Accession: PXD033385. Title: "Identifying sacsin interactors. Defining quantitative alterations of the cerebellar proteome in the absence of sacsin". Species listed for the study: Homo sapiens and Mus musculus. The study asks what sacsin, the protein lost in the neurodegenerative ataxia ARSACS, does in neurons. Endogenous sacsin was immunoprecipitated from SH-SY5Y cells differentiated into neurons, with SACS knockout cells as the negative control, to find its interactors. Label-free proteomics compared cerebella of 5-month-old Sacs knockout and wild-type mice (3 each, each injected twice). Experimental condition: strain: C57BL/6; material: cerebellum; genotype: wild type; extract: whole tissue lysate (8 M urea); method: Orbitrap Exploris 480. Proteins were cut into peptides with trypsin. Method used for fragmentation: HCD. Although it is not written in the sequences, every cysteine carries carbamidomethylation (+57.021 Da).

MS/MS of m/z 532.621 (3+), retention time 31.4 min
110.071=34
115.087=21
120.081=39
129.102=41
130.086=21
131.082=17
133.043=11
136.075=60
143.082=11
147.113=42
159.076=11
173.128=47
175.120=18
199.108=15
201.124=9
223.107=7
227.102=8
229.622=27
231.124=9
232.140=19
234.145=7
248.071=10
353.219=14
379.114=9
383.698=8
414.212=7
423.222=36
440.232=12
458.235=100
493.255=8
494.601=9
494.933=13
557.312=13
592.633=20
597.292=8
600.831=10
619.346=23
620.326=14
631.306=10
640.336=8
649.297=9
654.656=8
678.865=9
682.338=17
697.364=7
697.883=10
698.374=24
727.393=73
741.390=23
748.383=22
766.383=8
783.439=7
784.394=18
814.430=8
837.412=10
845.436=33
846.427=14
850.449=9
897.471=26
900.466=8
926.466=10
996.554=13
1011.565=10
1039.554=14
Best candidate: AAPLRTGN(deam)GSLVPEGR
Posterior probability: 0.90
Modified residues: deamidation on N8; Calculated monoisotopic mass: 1594.8427 Da; Cleavages seen: 8 of 15; Protein match: calcium/calmodulin-dependent protein kinase (Camk2g, A0A2I3BQP6); Location: 394-409; Protein's organism: Mus musculus
Assigned peaks: y1 175.120, y2 232.140, y4 458.235, y4^2 229.622, y5 557.312, y13^2 678.865, y14^2 727.393, b2 143.082, b4 353.219, b10 926.466, b11 1039.554, y4-18 440.232, a2 115.087, a11 1011.565